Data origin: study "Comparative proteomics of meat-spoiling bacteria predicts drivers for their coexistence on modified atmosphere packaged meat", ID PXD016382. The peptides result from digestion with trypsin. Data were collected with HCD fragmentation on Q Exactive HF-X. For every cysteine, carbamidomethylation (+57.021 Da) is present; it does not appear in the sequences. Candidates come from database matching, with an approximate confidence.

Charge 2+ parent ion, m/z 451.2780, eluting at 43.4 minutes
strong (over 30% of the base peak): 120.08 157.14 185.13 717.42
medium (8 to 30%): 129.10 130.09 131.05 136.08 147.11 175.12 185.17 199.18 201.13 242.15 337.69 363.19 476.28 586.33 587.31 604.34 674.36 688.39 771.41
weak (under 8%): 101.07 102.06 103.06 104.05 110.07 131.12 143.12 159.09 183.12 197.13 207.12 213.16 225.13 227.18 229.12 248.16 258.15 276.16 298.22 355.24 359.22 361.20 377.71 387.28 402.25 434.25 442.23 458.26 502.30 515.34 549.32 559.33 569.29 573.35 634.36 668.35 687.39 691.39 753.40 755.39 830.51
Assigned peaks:
101.07	imm. Q
102.06	imm. E
129.10	y1-H2O
130.09	y1-NH3
147.11	y1
157.14	a2
183.12	internal LS-H2O
185.13	b2
199.18	internal LL-CO
201.13	internal LS
227.18	internal LL
242.15	internal LQ
258.15	y2-H2O
276.16	y2
298.22	b3
355.24	internal LLQ
359.22	y6 2+
363.19	y3
476.28	y4
586.33	y5-H2O
587.31	y5-NH3
604.34	y5
717.42	y6
830.51	y7
ID: ALLQLSEK
ID confidence: 0.99
Also possible: none found
Mods: none; Elemental formula: C40H72N10O13; Bonds covered: 7 of 7; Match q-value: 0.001; Measured neutral mass: 900.541 Da; Order not fixed by the main ion series: none